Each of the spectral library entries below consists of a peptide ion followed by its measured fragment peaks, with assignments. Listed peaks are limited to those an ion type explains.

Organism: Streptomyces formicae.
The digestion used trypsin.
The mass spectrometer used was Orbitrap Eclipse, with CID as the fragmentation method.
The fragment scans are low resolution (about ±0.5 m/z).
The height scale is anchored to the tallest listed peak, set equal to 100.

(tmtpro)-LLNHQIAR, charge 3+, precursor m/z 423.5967
mz:175.09 int:11 y1
mz:246.16 int:13 y2
mz:312.68 int:49 y5^2+
mz:359.21 int:58 y3
mz:360.16 int:13 y3 iso1
mz:391.76 int:49 b4^2+
mz:455.78 int:59 b5^2+
mz:487.31 int:100 y4
mz:488.37 int:19 y4 iso1
mz:531.41 int:23 b2
mz:624.40 int:22 y5
mz:645.43 int:67 b3
mz:646.45 int:14 b3 iso1
Estimated confidence: 99%